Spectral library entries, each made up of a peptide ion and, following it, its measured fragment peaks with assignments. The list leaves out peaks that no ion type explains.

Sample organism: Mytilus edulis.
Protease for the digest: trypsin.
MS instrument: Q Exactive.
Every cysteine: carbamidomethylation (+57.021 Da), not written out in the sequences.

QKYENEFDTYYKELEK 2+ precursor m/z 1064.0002
• 147.112   5.9 "y1"
• 239.150   60.3 "b2-H2O"
• 240.134   63.3 "b2-NH3"
• 244.093   8.4 "int(EN)"
• 257.159   7.9 "b2"
• 258.144   28.4 "y2-H2O"
• 276.155   15.0 "y2"
• 292.165   9.9 "int(KY)"
• 371.231   11.5 "y3-H2O"
• 389.239   30.9 "y3"
• 403.195   13.4 "b3-NH3"
• 420.223   35.4 "b3"
• 500.271   26.1 "y4-H2O"
• 518.281   39.5 "y4"
• 531.254   9.1 "b4-H2O"
• 532.239   30.0 "b4-NH3"
• 645.296   11.2 "b5-H2O"
• 646.377   39.7 "y5"
• 775.328   13.4 "b6-NH3"
• 809.439   25.4 "y6"
• 861.371   12.4 "b13-NH3++"
• 972.503   14.5 "y7"
• 1036.423   8.5 "b8-H2O"
• 1037.427   28.0 "b8-NH3"
• 1054.991   45.4 "parent-H2O++"
• 1055.492   100.0 "parent-NH3++"
• 1073.545   54.0 "y8"
• 1188.570   36.2 "y9"
• 1301.538   31.6 "b10-NH3"
• 1335.640   72.0 "y10"
• 1481.636   14.3 "b11"
• 1578.727   39.9 "y12"
• 1721.752   10.7 "b13-NH3"
• 1870.847   58.4 "y14"
Certainty: high

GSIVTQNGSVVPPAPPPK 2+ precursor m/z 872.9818
• 129.102   6.1 "y1-H2O"
• 173.126   2.1 "int(SI-CO)"
• 195.112   4.3 "int(PP)"
• 201.123   2.1 "int(SI)"
• 230.113   3.2 "int(TQ)"
• 240.133   19.1 "b3-H2O"
• 244.165   10.4 "y2"
• 258.144   10.2 "b3"
• 266.149   3.2 "int(PPA)"
• 341.218   16.5 "y3"
• 420.258   2.9 "y4-H2O"
• 438.269   71.2 "y4"
• 458.262   3.8 "b5"
• 509.306   3.3 "y5"
• 606.357   5.6 "y6"
• 686.370   3.0 "y14-NH3++"
• 703.412   100.0 "y7"
• 802.483   14.9 "y8"
• 901.548   4.2 "y9"
• 1045.603   11.7 "y11"
• 1159.639   10.7 "y12"
• 1270.685   4.4 "y13-NH3"
• 1388.758   6.0 "y14"
Certainty: high